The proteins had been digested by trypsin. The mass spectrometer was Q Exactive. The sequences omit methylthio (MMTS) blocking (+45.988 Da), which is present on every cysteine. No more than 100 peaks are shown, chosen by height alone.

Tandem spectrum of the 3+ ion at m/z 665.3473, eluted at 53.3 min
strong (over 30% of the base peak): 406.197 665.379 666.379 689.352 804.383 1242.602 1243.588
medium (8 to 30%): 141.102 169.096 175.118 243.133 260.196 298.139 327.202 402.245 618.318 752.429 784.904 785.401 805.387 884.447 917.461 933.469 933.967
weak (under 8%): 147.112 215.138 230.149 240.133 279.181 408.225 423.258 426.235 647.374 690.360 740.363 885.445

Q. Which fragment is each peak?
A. y1 +R 175.12 | y3 +IN 402.25 | y5 +TD 618.32 | y6 +A 689.35 | y7 +D 804.38 | y8 +L 917.46 | y11 +PNN 1242.60 | y14²⁺ +PTK 784.90 | y17²⁺ +PAE 933.47 | b4 426.24 | b7 +PTK 752.43 | b3-H2O 279.18 | b4-H2O 408.23 | internal PA-CO 141.10 | internal PA 169.10 | internal TK 230.15 | internal PAE 298.14 | internal PTK 327.20 | y6 isotope 690.36 | y14²⁺ isotope 785.40 | y7 isotope 805.39 | y17²⁺ isotope 933.97

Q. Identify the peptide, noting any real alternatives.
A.
- KPAEPTKPNNLDATDINR - secure

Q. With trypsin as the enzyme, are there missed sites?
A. The peptide contains none.

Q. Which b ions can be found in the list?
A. b4 and b7.

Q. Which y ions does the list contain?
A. y1, y3, y5, y6, y7, y8, y11, y14 and y17.